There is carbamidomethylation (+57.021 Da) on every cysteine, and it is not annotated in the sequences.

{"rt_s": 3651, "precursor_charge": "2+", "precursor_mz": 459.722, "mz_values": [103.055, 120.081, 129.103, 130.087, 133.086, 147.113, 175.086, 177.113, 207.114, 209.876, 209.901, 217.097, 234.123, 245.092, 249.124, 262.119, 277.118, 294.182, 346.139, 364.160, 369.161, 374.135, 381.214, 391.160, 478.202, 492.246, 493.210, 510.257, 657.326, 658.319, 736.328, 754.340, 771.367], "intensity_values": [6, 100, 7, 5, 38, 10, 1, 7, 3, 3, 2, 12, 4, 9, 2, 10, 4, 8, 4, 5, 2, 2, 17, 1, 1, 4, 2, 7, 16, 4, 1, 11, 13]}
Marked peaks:
147.113  y1 +K
294.182  y2 +F
381.214  y3 +S
510.257  y4 +E
657.326  y5 +F
771.367  y6 +N
262.119  b2 +FN
129.103  y1-18
130.087  y1-17
492.246  y4-18
754.340  y6-17
245.092  b2-17
234.123  a2
249.124  int(FE-28)
277.118  int(FE)
391.160  int(NFE)
120.081  Imm-F
ID: FNFESFK [confident, 99%]
Modifications: none
Elemental formula: C45H59N9O12
Calculated mass: 917.4283 Da
Backbone bonds with an ion: 6 of 6
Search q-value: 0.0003
Protein: Pyridoxal phosphate-dependent transferase (CD630_23820, Q181W7)
Residues: 160-166
Observed mass: 917.429 Da
Residues the ladder does not order: none

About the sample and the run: Species of origin: Clostridioides difficile 630. Sample details: strain: 630; material: spores; extract: total spore proteins, urea 8 M. Proteins were cut into peptides with trypsin. Instrument: Q Exactive HF, HCD.